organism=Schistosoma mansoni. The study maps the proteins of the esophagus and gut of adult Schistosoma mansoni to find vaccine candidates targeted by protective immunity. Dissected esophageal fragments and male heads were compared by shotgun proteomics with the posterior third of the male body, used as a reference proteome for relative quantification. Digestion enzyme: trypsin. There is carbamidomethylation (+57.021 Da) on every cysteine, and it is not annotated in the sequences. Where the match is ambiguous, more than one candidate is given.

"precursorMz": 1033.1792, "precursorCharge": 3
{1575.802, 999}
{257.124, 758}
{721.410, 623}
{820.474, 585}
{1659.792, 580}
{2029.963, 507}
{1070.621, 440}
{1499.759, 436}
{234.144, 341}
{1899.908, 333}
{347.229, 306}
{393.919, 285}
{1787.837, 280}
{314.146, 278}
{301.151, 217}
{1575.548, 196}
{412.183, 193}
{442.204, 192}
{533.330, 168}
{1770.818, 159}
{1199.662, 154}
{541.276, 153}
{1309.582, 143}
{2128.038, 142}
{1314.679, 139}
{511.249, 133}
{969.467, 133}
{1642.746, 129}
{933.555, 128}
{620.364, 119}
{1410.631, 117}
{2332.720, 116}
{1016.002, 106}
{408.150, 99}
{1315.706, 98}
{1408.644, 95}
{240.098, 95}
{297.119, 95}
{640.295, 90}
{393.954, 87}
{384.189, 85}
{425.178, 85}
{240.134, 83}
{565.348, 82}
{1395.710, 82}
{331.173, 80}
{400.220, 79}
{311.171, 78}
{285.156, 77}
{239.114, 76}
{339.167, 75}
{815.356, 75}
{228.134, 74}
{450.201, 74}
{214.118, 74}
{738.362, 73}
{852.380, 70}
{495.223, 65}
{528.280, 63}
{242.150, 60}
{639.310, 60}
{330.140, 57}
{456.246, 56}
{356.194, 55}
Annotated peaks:
- 234.144: y2
- 347.229: y3
- 533.330: y5
- 620.364: y6
- 721.410: y7
- 820.474: y8
- 933.555: y9
- 1070.621: y10
- 1199.662: y11
- 1314.679: y12
- 1499.759: y14
- 1659.792: y15
- 1787.837: y16
- 2029.963: y18
- 257.124: b3
- 314.146: b4
- 442.204: b5
- 541.276: b6
- 969.467: b10
- 1642.746: y15-NH3
- 1770.818: y16-NH3
- 239.114: b3-H2O
- 240.098: b3-NH3
- 297.119: b4-NH3
- 425.178: b5-NH3
- 738.362: b8-H2O
- 852.380: b9-H2O
- 214.118: int(NV)
- 228.134: int(QV)
- 242.150: int(LQ)
- 285.156: int(GQV)
- 301.151: int(SNV)
- 330.140: int(QSN)
- 356.194: int(QVQ)
- 400.220: int(SNVV)
- 495.223: int(DEHI)
Best match: NAAGQVQSNVVELQCNADEHIVTSSVLSK
Reliability: 99%
Other candidates: n/a
Theoretical neutral mass: 3096.5146 Da | Bonds covered: 19 of 28 | Precursor neutral mass: 3096.516 Da | Residues the ladder does not order: N1-A3, Q7-V10, E12-L13, N16-A17, S25-V26, S28-K29